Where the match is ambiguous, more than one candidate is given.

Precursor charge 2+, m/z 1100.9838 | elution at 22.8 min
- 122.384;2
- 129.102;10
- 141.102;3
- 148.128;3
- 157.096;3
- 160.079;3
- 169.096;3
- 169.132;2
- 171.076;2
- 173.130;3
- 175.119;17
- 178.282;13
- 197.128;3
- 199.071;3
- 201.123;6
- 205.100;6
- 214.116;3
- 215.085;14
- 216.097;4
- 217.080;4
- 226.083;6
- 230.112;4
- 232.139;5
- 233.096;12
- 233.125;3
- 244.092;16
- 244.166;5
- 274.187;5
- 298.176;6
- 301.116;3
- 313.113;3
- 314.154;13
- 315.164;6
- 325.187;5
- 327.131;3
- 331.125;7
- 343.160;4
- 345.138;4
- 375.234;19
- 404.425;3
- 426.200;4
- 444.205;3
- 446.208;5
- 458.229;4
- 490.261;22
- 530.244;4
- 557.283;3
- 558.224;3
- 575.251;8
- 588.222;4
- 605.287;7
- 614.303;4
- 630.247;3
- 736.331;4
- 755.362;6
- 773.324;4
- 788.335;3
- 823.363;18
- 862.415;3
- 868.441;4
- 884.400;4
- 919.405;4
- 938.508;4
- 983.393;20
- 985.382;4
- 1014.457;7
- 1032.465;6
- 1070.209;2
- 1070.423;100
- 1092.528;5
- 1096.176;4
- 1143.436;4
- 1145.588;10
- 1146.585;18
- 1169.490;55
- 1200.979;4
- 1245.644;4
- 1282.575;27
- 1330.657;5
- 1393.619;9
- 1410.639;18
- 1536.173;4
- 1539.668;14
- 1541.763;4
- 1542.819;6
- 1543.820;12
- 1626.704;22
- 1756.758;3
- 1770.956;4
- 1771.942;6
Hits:
* MTVNESEQLVSC[+57.0215]SMDDTVR 99%
Calculated mass: 2199.9446 Da
Precursor mass error: +3.8 ppm
Share of listed intensity explained: 68%
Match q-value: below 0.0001
Protein match: WD repeat-containing protein 1 (Wdr1, O88342)
Observed mass: 2199.953 Da
Order taken from the database: M1-T2, V3-N4
Peak labels: 173.130 (internal-TV-CO); 175.119 (y1); 199.071 (internal-ES-H2O); 201.123 (internal-TV); 205.100 (a2); 215.085 (b2-H2O); 216.097 (internal-NE-CO); 217.080 (internal-ES); 226.083 (internal-NE-H2O); 233.096 (b2); 244.092 (internal-NE); 274.187 (y2); 313.113 (internal-NES-H2O); 314.154 (b3-H2O); 315.164 (internal-TVN); 327.131 (internal-SEQ-H2O); 331.125 (internal-NES); 343.160 (internal-VNE); 345.138 (internal-SEQ); 375.234 (y3); 444.205 (internal-TVNE); 446.208 (b4); 490.261 (y4); 558.224 (b5-NH3); 575.251 (b5); 605.287 (y5); 736.331 (y6); 823.363 (y7); 983.393 (y8); 1014.457 (b9-H2O); 1032.465 (b9); 1070.423 (y9); 1169.490 (y10); 1282.575 (y11); 1393.619 (y12-NH3); 1410.639 (y12); 1539.668 (y13); 1626.704 (y14)

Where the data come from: Species: Mus musculus. Sample details: material: chromatoid body from testis; genotype: Smg6 germ-cell conditional knockout (Ngn3-Cre); extract: DDX4 immunoprecipitation (chromatoid body isolation). Protease: trypsin. Instrument used: LTQ Orbitrap Elite. Fragmentation used: HCD.